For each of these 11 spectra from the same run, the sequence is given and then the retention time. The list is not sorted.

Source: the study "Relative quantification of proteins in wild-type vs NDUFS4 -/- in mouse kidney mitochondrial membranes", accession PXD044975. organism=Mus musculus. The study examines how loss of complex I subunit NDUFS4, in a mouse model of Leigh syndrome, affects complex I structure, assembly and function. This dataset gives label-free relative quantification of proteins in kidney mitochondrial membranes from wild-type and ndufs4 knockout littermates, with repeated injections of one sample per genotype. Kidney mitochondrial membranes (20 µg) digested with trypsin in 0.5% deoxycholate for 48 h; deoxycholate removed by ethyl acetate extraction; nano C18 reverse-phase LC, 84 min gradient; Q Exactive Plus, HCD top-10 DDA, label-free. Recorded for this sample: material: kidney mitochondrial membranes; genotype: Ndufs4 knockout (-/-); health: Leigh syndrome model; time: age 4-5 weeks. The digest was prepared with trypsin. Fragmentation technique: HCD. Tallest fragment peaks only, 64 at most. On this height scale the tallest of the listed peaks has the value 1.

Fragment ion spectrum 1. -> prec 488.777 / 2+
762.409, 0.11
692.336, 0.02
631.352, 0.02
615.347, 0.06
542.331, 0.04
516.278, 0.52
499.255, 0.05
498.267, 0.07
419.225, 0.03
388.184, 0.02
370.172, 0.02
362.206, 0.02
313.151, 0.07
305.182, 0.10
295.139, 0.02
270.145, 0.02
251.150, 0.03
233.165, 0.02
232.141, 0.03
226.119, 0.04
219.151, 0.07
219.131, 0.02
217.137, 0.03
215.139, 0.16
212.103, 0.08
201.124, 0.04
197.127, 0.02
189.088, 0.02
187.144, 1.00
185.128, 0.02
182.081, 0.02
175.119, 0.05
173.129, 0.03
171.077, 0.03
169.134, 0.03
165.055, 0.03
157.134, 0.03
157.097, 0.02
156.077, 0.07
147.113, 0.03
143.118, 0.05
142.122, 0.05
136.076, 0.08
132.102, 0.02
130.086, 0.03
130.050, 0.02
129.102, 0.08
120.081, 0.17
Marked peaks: y1 = 147.113, y3 = 305.182, y4 = 419.225, y5 = 516.278, y6 = 615.347, y7 = 762.409, b2 = 215.139, b3 = 362.206, y1-H2O = 129.102, y1-NH3 = 130.086, y5-H2O = 498.267, y5-NH3 = 499.255, b2-H2O = 197.127, a2 = 187.144, int PN = 212.103, int PNT-H2O = 295.139, int PNT = 313.151, int PNTG = 370.172, immonium F = 120.081
Possible sequences:
1. TIFVPNTGK (99%)
RT: 28.2 min

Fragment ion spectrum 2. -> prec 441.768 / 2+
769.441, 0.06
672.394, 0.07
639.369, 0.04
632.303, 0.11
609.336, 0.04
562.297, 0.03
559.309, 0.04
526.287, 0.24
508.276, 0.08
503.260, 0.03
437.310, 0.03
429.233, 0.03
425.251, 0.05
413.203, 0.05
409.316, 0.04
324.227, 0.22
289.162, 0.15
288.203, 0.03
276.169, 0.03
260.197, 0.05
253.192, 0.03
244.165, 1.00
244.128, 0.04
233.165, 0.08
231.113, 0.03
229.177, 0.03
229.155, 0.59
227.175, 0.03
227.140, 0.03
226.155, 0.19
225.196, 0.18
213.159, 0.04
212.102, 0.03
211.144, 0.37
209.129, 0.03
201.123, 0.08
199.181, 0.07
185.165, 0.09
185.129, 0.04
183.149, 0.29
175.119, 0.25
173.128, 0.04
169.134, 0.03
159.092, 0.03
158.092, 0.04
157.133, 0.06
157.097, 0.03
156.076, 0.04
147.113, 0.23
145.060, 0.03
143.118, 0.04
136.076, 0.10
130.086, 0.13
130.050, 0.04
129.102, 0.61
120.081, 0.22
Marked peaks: y1 = 147.113, y2 = 244.165, y5 = 559.309, y6 = 672.394, y7 = 769.441, b2 = 211.144, b3 = 324.227, b4 = 437.310, b6 = 639.369, y1-H2O = 129.102, y1-NH3 = 130.086, y2-H2O = 226.155, y2-NH3 = 227.140, a2 = 183.149, a4 = 409.316, int ISDP = 413.203, int LISD = 429.233, int PLISD = 526.287
Possible sequences:
1. IPLISDPK (99%)
RT: 31.3 min

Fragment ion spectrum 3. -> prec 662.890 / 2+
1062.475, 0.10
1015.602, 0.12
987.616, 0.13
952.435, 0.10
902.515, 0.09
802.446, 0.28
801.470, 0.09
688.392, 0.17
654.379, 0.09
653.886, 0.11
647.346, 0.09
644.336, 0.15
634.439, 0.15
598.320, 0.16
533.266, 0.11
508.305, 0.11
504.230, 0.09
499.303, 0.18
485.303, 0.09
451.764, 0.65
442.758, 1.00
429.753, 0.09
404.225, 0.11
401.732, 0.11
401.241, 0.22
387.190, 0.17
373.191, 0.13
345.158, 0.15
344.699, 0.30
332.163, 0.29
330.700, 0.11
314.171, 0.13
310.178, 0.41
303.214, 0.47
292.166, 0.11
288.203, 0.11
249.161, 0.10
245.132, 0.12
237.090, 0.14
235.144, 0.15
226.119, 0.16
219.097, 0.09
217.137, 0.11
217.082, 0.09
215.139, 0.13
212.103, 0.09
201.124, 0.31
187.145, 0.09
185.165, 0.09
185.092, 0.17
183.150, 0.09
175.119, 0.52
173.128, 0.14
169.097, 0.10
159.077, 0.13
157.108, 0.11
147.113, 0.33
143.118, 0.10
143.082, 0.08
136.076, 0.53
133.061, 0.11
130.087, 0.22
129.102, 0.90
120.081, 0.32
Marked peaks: y1 = 147.113, y2 = 310.178, b6 = 688.392, b6(2+) = 344.699, b7 = 801.470, b7(2+) = 401.241, b8 = 902.515, b8(2+) = 451.764, b9 = 1015.602, b9(2+) = 508.305, y1-H2O = 129.102, y1-NH3 = 130.087, y2-H2O = 292.166, b8-H2O(2+) = 442.758, b9-H2O(2+) = 499.303, a9 = 987.616, p-H2O(2+) = 653.886, p-NH3(2+) = 654.379, immonium Y = 136.076
Possible sequences:
1. RPLSPHLTIYK (98%)
RT: 27.3 min

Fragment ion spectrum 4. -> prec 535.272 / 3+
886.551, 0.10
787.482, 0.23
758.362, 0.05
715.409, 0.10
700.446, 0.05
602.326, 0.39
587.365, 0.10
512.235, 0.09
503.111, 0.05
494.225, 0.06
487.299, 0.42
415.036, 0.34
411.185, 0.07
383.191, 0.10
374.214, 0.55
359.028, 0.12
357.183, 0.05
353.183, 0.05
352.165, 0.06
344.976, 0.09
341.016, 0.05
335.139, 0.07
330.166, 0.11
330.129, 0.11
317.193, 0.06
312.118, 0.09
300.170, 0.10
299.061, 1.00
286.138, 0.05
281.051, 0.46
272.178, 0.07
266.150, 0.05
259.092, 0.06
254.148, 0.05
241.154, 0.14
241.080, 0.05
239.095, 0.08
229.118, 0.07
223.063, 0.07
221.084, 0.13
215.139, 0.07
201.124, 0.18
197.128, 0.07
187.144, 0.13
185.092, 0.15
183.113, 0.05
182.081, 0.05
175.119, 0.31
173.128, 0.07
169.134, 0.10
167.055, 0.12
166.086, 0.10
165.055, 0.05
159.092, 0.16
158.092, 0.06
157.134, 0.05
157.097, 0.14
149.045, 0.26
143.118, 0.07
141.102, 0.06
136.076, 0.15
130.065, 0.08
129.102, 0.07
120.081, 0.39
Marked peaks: y1 = 175.119, y3 = 317.193, y4 = 374.214, y5 = 487.299, y6 = 602.326, y7 = 715.409, b2 = 259.092, b3 = 330.129, b7 = 758.362, y1-NH3 = 158.092, y3-NH3 = 300.170, b2-H2O = 241.080, b3-H2O = 312.118, b4-H2O = 411.185, b5-H2O = 512.235, int DLG = 286.138, int TLD = 330.166
Possible sequences:
1. EEAVTLDMLDLGAAR (99%)
RT: 54.6 min

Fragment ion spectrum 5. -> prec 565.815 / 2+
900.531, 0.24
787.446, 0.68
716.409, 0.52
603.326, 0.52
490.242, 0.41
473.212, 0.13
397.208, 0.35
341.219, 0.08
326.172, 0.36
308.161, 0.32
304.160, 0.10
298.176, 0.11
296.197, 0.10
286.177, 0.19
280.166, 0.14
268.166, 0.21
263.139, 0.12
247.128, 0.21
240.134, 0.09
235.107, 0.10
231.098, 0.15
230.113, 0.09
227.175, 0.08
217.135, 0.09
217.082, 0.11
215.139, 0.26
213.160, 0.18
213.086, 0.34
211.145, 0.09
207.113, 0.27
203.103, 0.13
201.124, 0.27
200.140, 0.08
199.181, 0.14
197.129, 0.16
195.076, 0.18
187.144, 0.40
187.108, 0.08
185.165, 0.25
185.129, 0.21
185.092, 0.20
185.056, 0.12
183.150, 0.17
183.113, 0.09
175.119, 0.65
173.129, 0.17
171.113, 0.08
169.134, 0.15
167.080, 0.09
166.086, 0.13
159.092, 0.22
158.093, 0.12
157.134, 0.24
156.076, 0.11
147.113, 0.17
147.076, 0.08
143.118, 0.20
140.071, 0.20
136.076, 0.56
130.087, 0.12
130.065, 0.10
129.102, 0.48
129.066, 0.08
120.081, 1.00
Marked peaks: y1 = 175.119, y2 = 304.160, y3 = 490.242, y4 = 603.326, y5 = 716.409, y6 = 787.446, y7 = 900.531, b2 = 231.098, y1-NH3 = 158.093, y3-NH3 = 473.212, b2-H2O = 213.086, b3-H2O = 326.172, b4-H2O = 397.208, a2 = 203.103, int TIA-H2O = 268.166, int TIA = 286.177, immonium W = 159.092
Possible sequences:
1. ETIALIWER (99%)
RT: 49.1 min

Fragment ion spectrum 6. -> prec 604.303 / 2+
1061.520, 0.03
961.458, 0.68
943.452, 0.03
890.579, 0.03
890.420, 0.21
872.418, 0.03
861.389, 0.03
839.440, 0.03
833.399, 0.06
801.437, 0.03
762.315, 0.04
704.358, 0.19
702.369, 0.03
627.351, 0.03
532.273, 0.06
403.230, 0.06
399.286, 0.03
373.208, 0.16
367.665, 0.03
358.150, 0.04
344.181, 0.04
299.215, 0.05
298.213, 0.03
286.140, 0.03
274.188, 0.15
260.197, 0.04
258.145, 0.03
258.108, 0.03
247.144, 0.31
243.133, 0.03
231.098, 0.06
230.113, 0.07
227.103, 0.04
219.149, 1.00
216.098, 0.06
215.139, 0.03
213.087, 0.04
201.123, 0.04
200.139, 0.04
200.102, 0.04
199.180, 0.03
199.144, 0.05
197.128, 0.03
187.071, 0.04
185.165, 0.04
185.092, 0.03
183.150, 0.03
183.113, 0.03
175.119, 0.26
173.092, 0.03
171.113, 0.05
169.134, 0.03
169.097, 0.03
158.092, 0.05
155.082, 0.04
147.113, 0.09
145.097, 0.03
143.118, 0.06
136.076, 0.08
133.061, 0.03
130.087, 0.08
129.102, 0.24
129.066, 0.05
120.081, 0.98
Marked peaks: y1 = 175.119, y2 = 274.188, y3 = 403.230, y4 = 532.273, y6 = 704.358, y7 = 833.399, y8 = 890.420, y9 = 961.458, b2 = 247.144, y1-NH3 = 158.092, y8-H2O = 872.418, y9-H2O = 943.452, a2 = 219.149, int AG = 129.066, int VA-CO = 143.118, int TA-CO = 145.097, int TA-H2O = 155.082, int VA = 171.113, int TA = 173.092, int GE = 187.071, int ET-H2O = 213.087, int ET = 231.098, int AGE = 258.108, immonium F = 120.081
Possible sequences:
1. FVAGETAEEVR (99%)
RT: 25.6 min

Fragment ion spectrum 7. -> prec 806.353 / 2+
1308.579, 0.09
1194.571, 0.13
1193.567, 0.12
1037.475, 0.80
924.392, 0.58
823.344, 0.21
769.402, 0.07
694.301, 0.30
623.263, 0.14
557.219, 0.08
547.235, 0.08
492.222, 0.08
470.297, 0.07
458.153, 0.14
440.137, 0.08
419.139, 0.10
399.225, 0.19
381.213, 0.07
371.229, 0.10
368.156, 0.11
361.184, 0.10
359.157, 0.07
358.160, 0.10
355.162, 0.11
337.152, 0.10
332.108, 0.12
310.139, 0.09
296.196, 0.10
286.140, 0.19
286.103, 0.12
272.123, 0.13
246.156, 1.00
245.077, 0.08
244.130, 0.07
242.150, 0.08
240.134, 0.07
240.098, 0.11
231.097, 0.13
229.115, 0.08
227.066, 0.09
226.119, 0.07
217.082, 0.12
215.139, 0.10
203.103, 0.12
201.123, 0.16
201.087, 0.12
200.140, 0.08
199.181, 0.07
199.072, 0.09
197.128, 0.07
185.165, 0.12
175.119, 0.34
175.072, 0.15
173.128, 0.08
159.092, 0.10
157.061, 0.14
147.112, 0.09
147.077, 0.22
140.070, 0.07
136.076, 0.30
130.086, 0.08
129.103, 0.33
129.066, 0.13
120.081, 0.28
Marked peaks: y1 = 175.119, y2 = 246.156, y3 = 361.184, y4 = 492.222, y5 = 623.263, y6 = 694.301, y7 = 823.344, y8 = 924.392, y9 = 1037.475, y11 = 1193.567, b2 = 175.072, b4 = 419.139, b2-H2O = 157.061, b3-H2O = 286.103, b5-H2O = 458.153, b6-H2O = 557.219, a2 = 147.077, int LT-H2O = 197.128, int SE-H2O = 199.072, int EA = 201.087, int TE-CO = 203.103, int LT = 215.139, int SE = 217.082, int ED-H2O = 227.066, int TE = 231.097, int ED = 245.077, int DGV = 272.123, int SED = 332.108, int GVLT = 371.229, y11 iso1 = 1194.571
Possible sequences:
1. SSEDGVLTEAMMDAR (99%)
RT: 45.9 min

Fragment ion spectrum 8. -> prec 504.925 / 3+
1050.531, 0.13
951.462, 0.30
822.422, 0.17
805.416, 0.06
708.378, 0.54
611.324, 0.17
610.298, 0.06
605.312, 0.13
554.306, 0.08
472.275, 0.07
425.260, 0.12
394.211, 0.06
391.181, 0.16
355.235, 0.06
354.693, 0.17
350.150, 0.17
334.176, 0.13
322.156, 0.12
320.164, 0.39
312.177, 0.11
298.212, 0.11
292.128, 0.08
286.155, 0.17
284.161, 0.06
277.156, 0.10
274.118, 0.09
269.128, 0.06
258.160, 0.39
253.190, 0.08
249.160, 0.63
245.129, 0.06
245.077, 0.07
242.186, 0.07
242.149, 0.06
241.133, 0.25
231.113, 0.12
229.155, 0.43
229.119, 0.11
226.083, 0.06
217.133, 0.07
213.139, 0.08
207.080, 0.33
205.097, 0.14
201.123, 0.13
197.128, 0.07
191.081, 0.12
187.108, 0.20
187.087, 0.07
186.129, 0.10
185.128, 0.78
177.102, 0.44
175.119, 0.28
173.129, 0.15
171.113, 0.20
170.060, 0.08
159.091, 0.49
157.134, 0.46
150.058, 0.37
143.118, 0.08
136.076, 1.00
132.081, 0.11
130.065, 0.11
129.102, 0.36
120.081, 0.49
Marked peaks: y1 = 175.119, y2 = 312.177, y3 = 425.260, y4 = 554.306, y5 = 611.324, y6 = 708.378, y6(2+) = 354.693, y7 = 822.422, y8 = 951.462, y9 = 1050.531, b2 = 277.156, y10-NH3(2+) = 610.298, a2 = 249.160, immonium Y = 136.076, immonium W = 159.091
Possible sequences:
1. IYWVENPGEIHR (99%)
RT: 38.4 min

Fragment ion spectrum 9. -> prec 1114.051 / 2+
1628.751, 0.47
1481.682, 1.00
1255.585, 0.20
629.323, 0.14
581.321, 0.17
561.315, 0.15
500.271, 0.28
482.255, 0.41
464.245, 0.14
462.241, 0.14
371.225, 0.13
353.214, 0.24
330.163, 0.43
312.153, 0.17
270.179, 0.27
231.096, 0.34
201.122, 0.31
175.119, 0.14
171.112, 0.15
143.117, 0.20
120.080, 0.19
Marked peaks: y1 = 175.119, y3 = 462.241, y4 = 561.315, y10 = 1255.585, y12 = 1481.682, y13 = 1628.751, b2 = 171.112, b3 = 270.179, b4 = 371.225, b5 = 500.271, b4-H2O = 353.214, b5-H2O = 482.255, b6-H2O = 581.321, a2 = 143.117, int VT = 201.122, int TE = 231.096, int VTE-H2O = 312.153, int VTE = 330.163, immonium F = 120.080
Possible sequences:
1. GLVTEVFPESTFETEVWTR (99%)
RT: 64.3 min

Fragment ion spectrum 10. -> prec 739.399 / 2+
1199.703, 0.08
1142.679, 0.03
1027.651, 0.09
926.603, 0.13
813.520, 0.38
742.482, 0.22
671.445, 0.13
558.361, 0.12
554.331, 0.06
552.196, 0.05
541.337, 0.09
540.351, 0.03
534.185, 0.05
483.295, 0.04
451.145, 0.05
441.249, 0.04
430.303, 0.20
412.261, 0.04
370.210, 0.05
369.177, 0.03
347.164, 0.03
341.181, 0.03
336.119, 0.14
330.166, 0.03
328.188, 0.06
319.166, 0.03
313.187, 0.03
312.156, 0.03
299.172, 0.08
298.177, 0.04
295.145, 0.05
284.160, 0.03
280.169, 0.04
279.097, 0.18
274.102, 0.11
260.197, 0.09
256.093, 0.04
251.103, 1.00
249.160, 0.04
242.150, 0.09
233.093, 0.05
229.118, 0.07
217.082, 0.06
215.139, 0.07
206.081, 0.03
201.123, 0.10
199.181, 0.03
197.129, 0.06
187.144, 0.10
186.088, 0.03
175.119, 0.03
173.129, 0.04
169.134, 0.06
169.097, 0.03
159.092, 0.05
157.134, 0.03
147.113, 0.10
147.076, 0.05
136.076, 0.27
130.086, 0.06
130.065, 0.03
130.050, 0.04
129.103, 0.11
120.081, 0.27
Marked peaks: y1 = 147.113, y2 = 260.197, y4 = 430.303, y5 = 558.361, y6 = 671.445, y7 = 742.482, y8 = 813.520, y9 = 926.603, y10 = 1027.651, y11 = 1142.679, y12 = 1199.703, b2 = 279.097, b3 = 336.119, b4 = 451.145, b5 = 552.196, y1-H2O = 129.103, y1-NH3 = 130.086, y5-NH3 = 541.337, b5-H2O = 534.185, a2 = 251.103, int QG = 186.088, int TL-CO = 187.144, int TL-H2O = 197.129, int TL = 215.139, int DT = 217.082, int IQ = 242.150, int GDT-H2O = 256.093, int GDT = 274.102, int IQG = 299.172, int DTL-H2O = 312.156, int AIQ = 313.187, int DTL = 330.166, int AIQG = 370.210, immonium Y = 136.076
Possible sequences:
1. DYGDTLAAIQGLLK (99%)
RT: 65.4 min

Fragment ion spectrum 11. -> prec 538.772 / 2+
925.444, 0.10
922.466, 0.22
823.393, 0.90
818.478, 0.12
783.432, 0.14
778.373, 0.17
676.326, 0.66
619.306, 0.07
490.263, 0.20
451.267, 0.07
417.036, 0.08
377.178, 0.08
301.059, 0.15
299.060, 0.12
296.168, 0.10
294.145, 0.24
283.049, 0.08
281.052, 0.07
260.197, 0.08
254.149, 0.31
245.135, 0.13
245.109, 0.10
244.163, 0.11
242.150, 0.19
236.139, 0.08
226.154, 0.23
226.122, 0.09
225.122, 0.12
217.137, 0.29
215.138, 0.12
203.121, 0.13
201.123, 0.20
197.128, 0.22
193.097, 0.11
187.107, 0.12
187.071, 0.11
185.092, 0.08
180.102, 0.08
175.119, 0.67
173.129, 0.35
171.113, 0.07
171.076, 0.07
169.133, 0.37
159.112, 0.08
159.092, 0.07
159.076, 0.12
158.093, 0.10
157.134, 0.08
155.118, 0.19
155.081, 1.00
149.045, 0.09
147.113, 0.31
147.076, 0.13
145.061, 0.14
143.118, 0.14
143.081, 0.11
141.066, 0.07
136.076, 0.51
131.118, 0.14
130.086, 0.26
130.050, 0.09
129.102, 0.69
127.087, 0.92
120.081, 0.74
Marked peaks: y1 = 175.119, y3 = 377.178, y4 = 490.263, y5 = 619.306, y6 = 676.326, y7 = 823.393, y8 = 922.466, b2 = 155.081, b3 = 254.149, y1-NH3 = 158.093, b3-H2O = 236.139, a2 = 127.087, a3 = 226.154, int GE-CO = 159.076, int PV-CO = 169.133, int LS-CO = 173.129, int GE = 187.071, int PV = 197.128, int LS = 201.123, immonium F = 120.081
Possible sequences:
1. GPVFGELSDR (99%)
RT: 35.0 min